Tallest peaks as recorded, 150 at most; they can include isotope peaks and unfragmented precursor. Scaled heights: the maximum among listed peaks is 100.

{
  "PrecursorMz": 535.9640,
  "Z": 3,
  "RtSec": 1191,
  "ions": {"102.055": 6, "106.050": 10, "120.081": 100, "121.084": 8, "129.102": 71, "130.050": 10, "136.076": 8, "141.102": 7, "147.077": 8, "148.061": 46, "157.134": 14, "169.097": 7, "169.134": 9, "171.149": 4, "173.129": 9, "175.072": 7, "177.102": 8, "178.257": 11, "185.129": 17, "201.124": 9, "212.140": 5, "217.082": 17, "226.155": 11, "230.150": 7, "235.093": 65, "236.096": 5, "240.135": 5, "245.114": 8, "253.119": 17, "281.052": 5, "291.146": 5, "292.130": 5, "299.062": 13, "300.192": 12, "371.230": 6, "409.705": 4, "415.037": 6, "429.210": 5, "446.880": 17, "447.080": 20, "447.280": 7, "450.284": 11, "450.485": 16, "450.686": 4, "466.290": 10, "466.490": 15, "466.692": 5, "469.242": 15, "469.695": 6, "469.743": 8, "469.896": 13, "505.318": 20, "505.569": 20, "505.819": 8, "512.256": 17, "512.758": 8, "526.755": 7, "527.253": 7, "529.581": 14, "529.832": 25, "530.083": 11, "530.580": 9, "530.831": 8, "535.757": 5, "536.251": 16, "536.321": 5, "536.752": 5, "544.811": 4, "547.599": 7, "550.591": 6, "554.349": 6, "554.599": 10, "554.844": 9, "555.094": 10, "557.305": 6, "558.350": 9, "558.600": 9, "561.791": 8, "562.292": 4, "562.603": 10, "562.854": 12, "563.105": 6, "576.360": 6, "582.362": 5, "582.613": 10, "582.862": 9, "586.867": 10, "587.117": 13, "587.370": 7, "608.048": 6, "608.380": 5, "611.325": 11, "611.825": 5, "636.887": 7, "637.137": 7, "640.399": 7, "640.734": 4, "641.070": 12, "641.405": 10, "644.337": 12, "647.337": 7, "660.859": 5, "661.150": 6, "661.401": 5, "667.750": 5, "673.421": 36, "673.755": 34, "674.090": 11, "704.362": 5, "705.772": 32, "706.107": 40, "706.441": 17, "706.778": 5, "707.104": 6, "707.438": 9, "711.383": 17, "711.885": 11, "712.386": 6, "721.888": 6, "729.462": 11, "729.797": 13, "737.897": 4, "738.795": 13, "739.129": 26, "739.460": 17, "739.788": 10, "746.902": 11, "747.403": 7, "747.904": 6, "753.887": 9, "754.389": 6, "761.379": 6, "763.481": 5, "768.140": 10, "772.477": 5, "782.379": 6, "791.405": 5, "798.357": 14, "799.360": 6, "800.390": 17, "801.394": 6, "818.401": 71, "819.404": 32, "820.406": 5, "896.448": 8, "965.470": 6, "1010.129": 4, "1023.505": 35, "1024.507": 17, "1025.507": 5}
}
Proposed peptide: IATVVVPKPKHC[+57.0215]QE (high, 90%)
Mods: carbamidomethylation on C12
Calculated mass: 1604.8708 Da
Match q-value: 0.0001
Source protein: Protein LLP homolog (LLPH, Q9BRT6)
Position in protein: 47-60
Species: Homo sapiens
Observed mass: 1604.870 Da
Fragment annotation: 148.061 (y1), 798.357 (y6), 1023.505 (y8), 512.256 (y8++), 561.791 (y9++), 611.325 (y10++), 660.859 (y11++), 711.383 (y12++), 746.902 (y13++), 185.129 (b2), 130.050 (y1-H2O), 737.897 (y13-H2O++), 157.134 (a2), 102.055 (immonium E), 512.758 (y8++ isotope), 562.292 (y9++ isotope), 611.825 (y10++ isotope), 711.885 (y12++ isotope), 712.386 (y12++ 2nd isotope), 747.403 (y13++ isotope), 747.904 (y13++ 2nd isotope), 799.360 (y6 isotope), 1024.507 (y8 isotope), 1025.507 (y8 2nd isotope)

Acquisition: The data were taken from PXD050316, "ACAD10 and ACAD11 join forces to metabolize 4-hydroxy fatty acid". Organism: Homo sapiens. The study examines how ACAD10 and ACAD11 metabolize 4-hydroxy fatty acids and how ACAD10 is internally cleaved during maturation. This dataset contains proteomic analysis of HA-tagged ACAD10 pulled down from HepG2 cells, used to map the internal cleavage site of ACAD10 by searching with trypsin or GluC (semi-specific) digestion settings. HA/SBP-tagged ACAD10 affinity-purified from HepG2 lysate with anti-HA or streptavidin beads; S-Trap digestion with trypsin/LysC; nano-LC reversed-phase C18 gradient; Orbitrap Fusion Lumos DDA with HCD, Orbitrap MS1/MS2; Proteome Discoverer Sequest search. Sample details: material: cell lysate affinity pull-down; extract: anti-HA pull-down. Protease used: Glu-C. Run on Orbitrap Fusion Lumos, fragmented with HCD.